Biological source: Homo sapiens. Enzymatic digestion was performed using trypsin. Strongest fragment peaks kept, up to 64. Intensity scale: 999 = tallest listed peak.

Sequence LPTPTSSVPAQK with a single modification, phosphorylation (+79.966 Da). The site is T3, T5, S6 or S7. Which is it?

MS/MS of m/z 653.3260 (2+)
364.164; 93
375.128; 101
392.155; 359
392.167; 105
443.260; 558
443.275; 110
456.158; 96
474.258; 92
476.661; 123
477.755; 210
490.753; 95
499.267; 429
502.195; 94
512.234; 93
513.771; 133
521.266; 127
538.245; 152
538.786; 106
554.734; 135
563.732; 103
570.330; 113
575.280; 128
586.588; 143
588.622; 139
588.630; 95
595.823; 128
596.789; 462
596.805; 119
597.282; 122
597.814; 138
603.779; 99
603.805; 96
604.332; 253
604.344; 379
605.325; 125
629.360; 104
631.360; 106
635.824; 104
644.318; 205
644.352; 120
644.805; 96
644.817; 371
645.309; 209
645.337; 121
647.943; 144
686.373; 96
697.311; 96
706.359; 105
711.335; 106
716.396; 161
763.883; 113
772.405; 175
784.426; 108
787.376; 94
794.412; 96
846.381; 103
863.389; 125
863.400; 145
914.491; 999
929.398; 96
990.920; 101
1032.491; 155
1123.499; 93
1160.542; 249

The site is T3, and the peptide is written LPT(ph)PTSSVPAQK. T3 accounts for b3+ at 392.155 and y9+ at 914.491, which T5 cannot do. For b3+ at 392.155, y7+ at 716.396 and y9+ at 914.491, T3 gives a match and placement on S6 gives none. The fragment evidence, b3+ at 392.155, y7+ at 716.396 and y9+ at 914.491, agrees with T3 but not with S7.

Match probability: 99%
Fragment ions: 364.164 is a3+; 392.155 is b3+; 443.260 is y4+; 499.267 is y10-H3PO4++; 604.332 is prec-H3PO4++; 629.360 is y6+; 644.318 is prec-H2O++; 644.817 is prec-NH3++; 716.396 is y7+; 863.389 is b8+; 914.491 is y9+